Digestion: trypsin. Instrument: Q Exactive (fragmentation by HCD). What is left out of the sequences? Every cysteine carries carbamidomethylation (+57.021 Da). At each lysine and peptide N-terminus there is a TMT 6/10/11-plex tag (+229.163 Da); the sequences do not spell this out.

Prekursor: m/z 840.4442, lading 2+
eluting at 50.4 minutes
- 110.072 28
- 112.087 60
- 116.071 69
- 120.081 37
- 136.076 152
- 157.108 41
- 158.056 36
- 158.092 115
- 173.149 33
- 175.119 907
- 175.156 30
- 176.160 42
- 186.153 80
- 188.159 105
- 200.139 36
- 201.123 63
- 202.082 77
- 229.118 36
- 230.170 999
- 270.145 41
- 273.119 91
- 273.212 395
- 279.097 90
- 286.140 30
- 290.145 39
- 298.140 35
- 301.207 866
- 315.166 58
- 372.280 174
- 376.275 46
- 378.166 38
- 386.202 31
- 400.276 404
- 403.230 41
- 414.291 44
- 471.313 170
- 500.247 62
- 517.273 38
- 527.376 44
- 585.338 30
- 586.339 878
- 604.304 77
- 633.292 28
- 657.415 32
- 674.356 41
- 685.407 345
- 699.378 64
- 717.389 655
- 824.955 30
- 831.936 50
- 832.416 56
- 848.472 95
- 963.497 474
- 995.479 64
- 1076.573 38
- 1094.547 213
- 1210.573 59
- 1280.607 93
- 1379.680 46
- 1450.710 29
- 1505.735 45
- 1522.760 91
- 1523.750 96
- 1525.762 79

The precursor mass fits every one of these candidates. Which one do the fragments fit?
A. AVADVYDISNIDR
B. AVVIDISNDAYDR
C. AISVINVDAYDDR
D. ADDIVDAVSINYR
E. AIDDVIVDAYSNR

The answer is A. Matched fragment ions of the b and y series: 19 for A, 6 for B, 5 for C, 3 for D and 4 for E.

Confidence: very strong, 99%
Annotated peaks: y1 +R (175.119); y2 +D (290.145); y3 +I (403.230); y4 +N (517.273); y5 +S (604.304); y6 +I (717.389); y7 +D (832.416); y8 +Y (995.479); y9 +V (1094.547); y11 +AD (1280.607); y12 +V (1379.680); b1 +A (301.207); b2 +V (400.276); b3 +A (471.313); b4 +D (586.339); b5 +V (685.407); b6 +Y (848.472); b7 +D (963.497); b8 +I (1076.573); y1-H2O (157.108); y1-NH3 (158.092); y2-NH3 (273.119); y3-NH3 (386.202); y4-NH3 (500.247); y6-H2O (699.378); a1 (273.212); a2 (372.280); a5 (657.415); parent-NH3 2+ (831.936); int(IS) (201.123); int(SN) (202.082); int(DI) (229.118); int(YD) (279.097); int(VAD) (286.140); int(ISN) (315.166); int(DVY) (378.166); R-NH3 immonium (112.087); Y immonium (136.076); intact tag (230.170)